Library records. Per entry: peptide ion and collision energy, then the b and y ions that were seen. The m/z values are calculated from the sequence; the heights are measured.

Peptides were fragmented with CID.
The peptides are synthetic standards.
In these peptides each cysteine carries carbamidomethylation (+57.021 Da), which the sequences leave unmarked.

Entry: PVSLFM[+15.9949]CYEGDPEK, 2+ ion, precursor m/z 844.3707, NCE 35
276.16, 3 = y2
284.16, 11 = b3
373.21, 83 = y3
397.24, 9 = b4
488.24, 11 = y4
499.20, 4 = y8 2+
544.31, 12 = b5
545.26, 36 = y5
646.25, 21 = y10 2+
674.30, 25 = y6
691.35, 13 = b6
702.79, 6 = y11 2+
746.31, 37 = y12 2+
795.84, 12 = y13 2+
837.36, 12 = y7
851.38, 3 = b7
997.39, 45 = y8
1014.44, 8 = b8
1143.48, 24 = b9
1144.43, 72 = y9
1200.51, 8 = b10
1291.50, 59 = y10
1315.53, 100 = b11
1404.58, 20 = y11
1491.61, 56 = y12
1541.63, 12 = b13
1590.68, 2 = y13

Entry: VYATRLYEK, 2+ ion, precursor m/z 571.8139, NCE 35
263.14, 13 = b2
276.16, 11 = y2
276.66, 7 = y4 2+
296.17, 7 = b5 2+
334.18, 4 = b3
352.71, 2 = b6 2+
354.71, 4 = y5 2+
405.23, 2 = y6 2+
434.24, 4 = b7 2+
435.22, 4 = b4
439.22, 9 = y3
440.75, 18 = y7 2+
498.76, 100 = b8 2+
522.28, 38 = y8 2+
552.30, 7 = y4
591.32, 4 = b5
704.41, 7 = b6
809.45, 7 = y6
867.47, 18 = b7
880.49, 44 = y7
996.51, 29 = b8
1043.55, 7 = y8

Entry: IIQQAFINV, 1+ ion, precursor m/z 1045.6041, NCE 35
355.23, 2 = b3
483.29, 3 = b4
554.33, 15 = b5
691.38, 5 = y6
701.40, 47 = b6
814.48, 100 = b7
819.44, 8 = y7
928.53, 34 = b8

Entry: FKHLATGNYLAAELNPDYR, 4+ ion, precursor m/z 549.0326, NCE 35
276.17, 25 = b2
332.66, 9 = y5 2+
338.18, 50 = y2
382.54, 3 = b10 3+
389.20, 5 = y6 2+
406.22, 6 = b11 3+
429.90, 5 = b12 3+
453.21, 3 = y3
453.72, 2 = y7 2+
472.91, 11 = b13 3+
489.24, 2 = y8 2+
510.61, 21 = b14 3+
516.77, 11 = b9 2+
573.31, 17 = b10 2+
608.83, 12 = b11 2+
619.32, 3 = b17 3+
644.35, 19 = b12 2+
664.30, 20 = y5
708.87, 100 = b13 2+
765.41, 28 = b14 2+
777.39, 3 = y6
822.43, 18 = b15 2+
890.95, 1 = y16 2+

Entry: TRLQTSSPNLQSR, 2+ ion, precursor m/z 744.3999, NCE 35
258.16, 14 = b2
262.15, 8 = y2
357.70, 2 = y6 2+
371.24, 9 = b3
390.21, 10 = y3
401.21, 2 = y7 2+
436.24, 5 = b8 2+
493.26, 3 = b9 2+
495.25, 2 = y9 2+
499.30, 22 = b4
503.29, 12 = y4
549.80, 6 = b10 2+
600.35, 29 = b5
613.83, 2 = b11 2+
615.83, 4 = y11 2+
617.34, 13 = y5
657.34, 5 = b12 2+
687.38, 25 = b6
693.88, 26 = y12 2+
714.39, 100 = y6
774.41, 59 = b7
801.42, 57 = y7
871.46, 11 = b8
888.45, 88 = y8
985.51, 43 = b9
989.50, 90 = y9
1098.59, 42 = b10
1117.56, 44 = y10
1226.65, 35 = b11
1230.64, 88 = y11
1313.68, 26 = b12

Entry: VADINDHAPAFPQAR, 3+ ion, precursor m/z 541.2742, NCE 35
171.11, 4 = b2
236.14, 5 = y4 2+
286.14, 3 = b3
309.67, 2 = y5 2+
374.21, 2 = y3
393.72, 9 = y7 2+
399.22, 1 = b4
418.70, 3 = b8 2+
471.27, 22 = y4
497.76, 2 = y9 2+
502.74, 3 = b10 2+
513.27, 1 = b5
555.28, 1 = y10 2+
576.28, 8 = b11 2+
612.30, 7 = y11 2+
618.34, 3 = y5
668.84, 9 = y12 2+
689.37, 2 = y6
726.35, 100 = y13 2+
761.87, 29 = y14 2+
786.43, 7 = y7
836.39, 5 = b8
1004.48, 2 = b10
1151.55, 2 = b11

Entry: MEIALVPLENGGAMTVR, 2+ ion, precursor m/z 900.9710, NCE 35
374.17, 2 = b3
445.21, 3 = b4
558.30, 6 = b5
572.79, 1 = y11 2+
657.36, 25 = b6
691.36, 2 = y7
770.93, 2 = y15 2+
805.40, 3 = y8
934.44, 2 = y9
996.54, 1 = b9
1047.53, 1 = y10
1144.58, 100 = y11
1243.65, 11 = y12
1356.73, 2 = y13
1427.77, 2 = y14

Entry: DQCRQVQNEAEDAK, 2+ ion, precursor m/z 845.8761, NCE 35
333.18, 6 = y3
462.22, 4 = y4
515.23, 2 = b8 2+
533.26, 11 = y5
560.22, 5 = b4
566.27, 2 = y10 2+
579.75, 5 = b9 2+
615.27, 3 = b10 2+
644.32, 4 = y11 2+
662.30, 4 = y6
679.79, 3 = b11 2+
688.28, 5 = b5
724.33, 6 = y12 2+
737.30, 4 = b12 2+
772.82, 2 = b13 2+
776.34, 11 = y7
787.35, 16 = b6
788.36, 100 = y13 2+
904.40, 4 = y8
915.41, 18 = b7
1003.47, 4 = y9
1029.45, 7 = b8
1131.53, 4 = y10
1158.50, 19 = b9
1229.53, 11 = b10
1287.63, 2 = y11
1358.58, 21 = b11
1473.60, 44 = b12
1544.64, 12 = b13